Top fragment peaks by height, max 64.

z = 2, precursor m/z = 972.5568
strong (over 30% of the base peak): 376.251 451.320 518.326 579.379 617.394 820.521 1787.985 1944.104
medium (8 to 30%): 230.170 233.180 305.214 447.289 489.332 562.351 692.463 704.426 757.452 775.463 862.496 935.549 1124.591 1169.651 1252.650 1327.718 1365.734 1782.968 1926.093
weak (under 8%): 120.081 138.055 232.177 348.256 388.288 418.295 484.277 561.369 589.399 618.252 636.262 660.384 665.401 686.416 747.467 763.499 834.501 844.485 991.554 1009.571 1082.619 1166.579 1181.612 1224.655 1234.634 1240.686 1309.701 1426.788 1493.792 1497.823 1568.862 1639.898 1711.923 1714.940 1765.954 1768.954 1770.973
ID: (tmtpro)-AAAVSASFDGAIQK(tmtpro)
Conf.: 0.99
Runners-up: -
Mass error: +0.9 ppm | Share of listed intensity explained: 79% | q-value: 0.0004 | Protein match: Agrin (AGRN, A0A9F2QBI9)
What each peak is: prec 1944.104 | b3 518.326 | y5 820.521 | b4 617.394 | y1 451.320 | b1 376.251 | y2 579.379 | b2 447.289 | b9 1124.591 | b11 1252.650 | y10 1327.718 | b5 704.426 | y3 692.463 | intact tag 305.214 | b12 1365.734 | y8 1169.651 | y6 935.549 | b6 775.463 | b7 862.496 | b6-H2O 757.452 | y2-NH3 562.351 | y11 1426.788 | b10 1181.612 | y7 1082.619 | y9 1240.686 | b13 1493.792 | a1 348.256 | y13 1568.862 | y4 763.499 | y12 1497.823 | a4 589.399 | b8-H2O 991.554 | a11 1224.655 | b7-H2O 844.485 | b5-H2O 686.416 | y2-H2O 561.369 | y10-H2O 1309.701 | b8 1009.571 | immonium F 120.081 | a6 747.467 | a7 834.501 | b11-H2O 1234.634

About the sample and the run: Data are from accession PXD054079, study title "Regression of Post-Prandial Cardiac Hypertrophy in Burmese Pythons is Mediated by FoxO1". Sampled organism(s): Python bivittatus. Sample conditions: material: heart ventricle tissue; mixed: pooled feeding timepoints (TMT multiplex). Protein digestion was performed with trypsin. Measured on Q Exactive HF-X. Fragments with a clear isotope pattern were recalculated as singly charged ions.